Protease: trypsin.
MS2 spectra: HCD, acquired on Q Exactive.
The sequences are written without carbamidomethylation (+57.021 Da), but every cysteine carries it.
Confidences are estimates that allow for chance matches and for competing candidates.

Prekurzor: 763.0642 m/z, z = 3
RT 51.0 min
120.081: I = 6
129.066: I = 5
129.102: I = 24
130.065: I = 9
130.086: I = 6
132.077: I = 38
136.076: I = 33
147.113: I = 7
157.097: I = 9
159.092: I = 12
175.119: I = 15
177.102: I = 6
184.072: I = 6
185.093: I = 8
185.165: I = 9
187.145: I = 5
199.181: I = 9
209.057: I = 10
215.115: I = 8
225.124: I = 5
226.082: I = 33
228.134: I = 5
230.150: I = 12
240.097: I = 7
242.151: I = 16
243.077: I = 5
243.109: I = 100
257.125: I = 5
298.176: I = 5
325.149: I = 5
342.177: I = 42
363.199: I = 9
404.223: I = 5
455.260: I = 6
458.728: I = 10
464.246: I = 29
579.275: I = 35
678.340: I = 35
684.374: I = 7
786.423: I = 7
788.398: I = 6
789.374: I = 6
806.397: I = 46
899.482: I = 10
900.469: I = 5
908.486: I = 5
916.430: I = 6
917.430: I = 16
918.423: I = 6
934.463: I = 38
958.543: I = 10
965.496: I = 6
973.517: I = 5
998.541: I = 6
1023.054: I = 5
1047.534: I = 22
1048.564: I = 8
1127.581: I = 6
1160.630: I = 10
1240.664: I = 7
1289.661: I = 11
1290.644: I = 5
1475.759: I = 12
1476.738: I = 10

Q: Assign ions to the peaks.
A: immonium W 159.092, y1+ 175.119, a2+ 215.115, b2-NH3+ 226.082, internal-QV 228.134, internal-TK 230.150, internal-LQ 242.151, b2+ 243.109, internal-QQ 257.125, b3-NH3+ 325.149, b3+ 342.177, y3+ 363.199, b4+ 455.260, y8-H2O++ 458.728, y4+ 464.246, y5+ 579.275, y6+ 678.340, b6+ 684.374, y7-H2O+ 788.398, y7-NH3+ 789.374, y7+ 806.397, y8-NH3+ 917.430, y8+ 934.463, y16++ 973.517, b8+ 998.541, y17++ 1023.054, y9+ 1047.534, b9+ 1127.581, y10+ 1160.630, b10+ 1240.664, y11+ 1289.661, y12+ 1475.759

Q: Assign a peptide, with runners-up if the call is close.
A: NQVLQTKWELLQQVDTSTR, probability 0.90

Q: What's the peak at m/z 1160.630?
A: m/z 1160.630 is due to y10+, that is, the last 10 residues (LLQQVDTSTR), charge 1+.